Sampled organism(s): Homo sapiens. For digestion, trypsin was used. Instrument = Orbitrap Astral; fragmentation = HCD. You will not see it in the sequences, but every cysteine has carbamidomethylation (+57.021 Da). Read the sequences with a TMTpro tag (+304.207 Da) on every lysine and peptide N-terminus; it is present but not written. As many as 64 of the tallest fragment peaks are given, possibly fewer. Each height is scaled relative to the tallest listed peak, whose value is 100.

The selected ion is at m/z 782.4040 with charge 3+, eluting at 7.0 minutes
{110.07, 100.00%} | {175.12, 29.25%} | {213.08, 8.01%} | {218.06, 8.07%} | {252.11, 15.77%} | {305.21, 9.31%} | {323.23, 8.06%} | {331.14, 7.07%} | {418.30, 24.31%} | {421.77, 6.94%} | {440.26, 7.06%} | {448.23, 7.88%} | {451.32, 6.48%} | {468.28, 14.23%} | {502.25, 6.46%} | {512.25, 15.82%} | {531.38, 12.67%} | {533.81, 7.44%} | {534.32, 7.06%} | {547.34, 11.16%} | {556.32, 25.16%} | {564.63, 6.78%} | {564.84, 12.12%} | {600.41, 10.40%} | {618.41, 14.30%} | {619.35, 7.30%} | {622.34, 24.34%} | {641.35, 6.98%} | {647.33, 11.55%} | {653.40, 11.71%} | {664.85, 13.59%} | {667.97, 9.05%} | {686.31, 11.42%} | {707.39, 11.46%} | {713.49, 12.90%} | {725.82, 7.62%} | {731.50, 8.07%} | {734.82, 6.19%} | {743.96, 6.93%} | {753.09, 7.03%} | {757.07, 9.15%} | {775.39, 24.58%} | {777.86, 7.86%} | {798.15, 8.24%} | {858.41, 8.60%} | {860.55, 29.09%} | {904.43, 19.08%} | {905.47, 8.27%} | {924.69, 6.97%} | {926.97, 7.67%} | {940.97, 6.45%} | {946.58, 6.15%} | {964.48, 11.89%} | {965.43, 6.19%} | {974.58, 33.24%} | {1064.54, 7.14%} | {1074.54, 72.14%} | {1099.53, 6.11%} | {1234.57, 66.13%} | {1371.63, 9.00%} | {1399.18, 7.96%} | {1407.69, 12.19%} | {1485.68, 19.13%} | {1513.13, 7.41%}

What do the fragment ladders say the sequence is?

Precursor record: m/z 782.4040 | charge 3+ | neutral mass 2344.190 Da.

Reading from the C-terminal end, the y series starts at water plus a proton (19.018):
y1 175.12: +156.10 = R
y 448.23: +273.11 = a gap, perhaps C(+57.02) + L/I, or S + W
y 647.33: +199.10 = a gap, perhaps A + Q
y 775.39: +128.06 = Q
y 904.43: +129.04 = E
y 1074.54: +170.11 = a gap, perhaps A + V, or G + L/I
y 1234.57: +160.03 = C(+57.02)
y 1371.63: +137.06 = H
y 1485.68: +114.05 = N
Delta (MH+ - last y): 859.52 = a stretch that the mass alone does not identify

b series | from N-terminus | start H+ (1.007):
b1 418.30: +417.29 = L/I with the terminal +304.21
b2 531.38: +113.08 = L/I
b3 618.41: +87.03 = S
b4 731.50: +113.09 = L/I
b5 860.55: +129.05 = E
b6 974.58: +114.03 = N

From these steps alone: LLSLENHC(170.11 Da)EQ(199.10 Da)(273.11 Da)R. L is written for L/I.

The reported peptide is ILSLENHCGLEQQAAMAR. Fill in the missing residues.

170.11 Da is GL, whose residues add up to 170.106.
199.10 Da is QA, whose residues add up to 199.096.
273.11 Da is AMA, whose residues add up to 273.115.
Total: 2344.195 Da calculated, 2344.190 Da from the precursor.

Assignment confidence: confident
Matched peaks:
175.12 y1
448.23 y4
647.33 y6
775.39 y7
904.43 y8
1074.54 y10
1234.57 y11
1371.63 y12
686.31 y12^2
1485.68 y13
418.30 b1
531.38 b2
618.41 b3
731.50 b4
860.55 b5
974.58 b6
556.32 b7^2
664.85 b9^2
502.25 y5-17
734.82 y13-17^2
600.41 b3-18
713.49 b4-18
905.47 b13-17^2
940.97 b14-17^2
946.58 a6
218.06 internal-CG
252.11 internal-NH
331.14 internal-CGL
110.07 imm(H)
305.21 tag ion